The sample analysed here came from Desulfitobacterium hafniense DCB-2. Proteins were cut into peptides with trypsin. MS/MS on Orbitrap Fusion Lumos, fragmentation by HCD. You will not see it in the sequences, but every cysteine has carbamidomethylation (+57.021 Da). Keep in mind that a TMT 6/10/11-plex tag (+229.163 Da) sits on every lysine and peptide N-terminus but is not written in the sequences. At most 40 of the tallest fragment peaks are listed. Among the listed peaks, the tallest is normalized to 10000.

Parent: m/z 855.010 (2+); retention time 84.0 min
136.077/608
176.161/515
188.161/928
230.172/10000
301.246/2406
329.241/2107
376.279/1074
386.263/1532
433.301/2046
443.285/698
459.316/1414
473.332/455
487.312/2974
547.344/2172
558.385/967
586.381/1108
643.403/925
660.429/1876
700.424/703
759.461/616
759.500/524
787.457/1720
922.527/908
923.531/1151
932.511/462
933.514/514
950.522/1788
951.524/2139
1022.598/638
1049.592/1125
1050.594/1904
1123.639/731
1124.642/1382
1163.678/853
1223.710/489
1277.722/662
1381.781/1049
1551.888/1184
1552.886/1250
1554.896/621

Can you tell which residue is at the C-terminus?
K = lysine.

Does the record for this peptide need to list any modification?
No.

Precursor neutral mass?
Take the m/z, subtract 1.00728, multiply what remains by 2, and you get 1708.005 Da.

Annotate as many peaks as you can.
376.279 is y1 +K, 433.301 is y2 +G, 547.344 is y3 +N, 660.429 is y4 +L, 759.500 is y5 +V, 1123.639 is y9, 329.241 is b1 +V, 386.263 is b2 +G, 487.312 is b3 +T, 586.381 is b4 +V, 643.403 is b5 +G, 700.424 is b6 +G, 787.457 is b7 +S, 950.522 is b8 +Y, 1049.592 is b9 +V, 932.511 is b8-H2O, 301.246 is a1, 459.316 is a3, 558.385 is a4, 759.461 is a7, 922.527 is a8, 136.077 is Y immonium, 230.172 is intact tag, 933.514 is b8-H2O iso1, 951.524 is b8 iso1

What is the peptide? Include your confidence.
VGTVGGSYVLNGK (very strong)